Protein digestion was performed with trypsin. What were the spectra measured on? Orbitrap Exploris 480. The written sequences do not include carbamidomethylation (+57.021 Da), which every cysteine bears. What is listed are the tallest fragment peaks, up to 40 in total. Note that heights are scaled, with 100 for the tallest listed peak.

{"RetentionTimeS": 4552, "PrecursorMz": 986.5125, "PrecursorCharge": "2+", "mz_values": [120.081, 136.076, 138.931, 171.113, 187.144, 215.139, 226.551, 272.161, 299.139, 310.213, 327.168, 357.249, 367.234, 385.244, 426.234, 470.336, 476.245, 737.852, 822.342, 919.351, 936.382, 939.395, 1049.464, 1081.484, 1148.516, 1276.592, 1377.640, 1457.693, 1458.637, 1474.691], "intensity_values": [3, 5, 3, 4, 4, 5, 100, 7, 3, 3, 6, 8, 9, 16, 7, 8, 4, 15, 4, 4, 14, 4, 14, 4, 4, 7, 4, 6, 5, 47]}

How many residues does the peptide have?
20 residues in total.

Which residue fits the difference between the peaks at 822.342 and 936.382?
The match is asparagine (N): gap 114.040, residue mass 114.043.

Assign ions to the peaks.
- 476.245: y5
- 822.342: y8 +CAD
- 936.382: y9 +N
- 1049.464: y10 +L
- 1276.592: y13 +GAV
- 1377.640: y14 +T
- 1474.691: y15 +P
- 737.852: y15++
- 215.139: b2 +LT
- 385.244: b4 +LG
- 919.351: y9-NH3
- 310.213: b3-H2O
- 367.234: b4-H2O
- 187.144: a2
- 357.249: a4
- 171.113: internal LG
- 272.161: internal TLG
- 327.168: internal PTGA
- 426.234: internal PTGAV

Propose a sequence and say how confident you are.
1) LTLGLPTGAVLNCADNSGAK - very high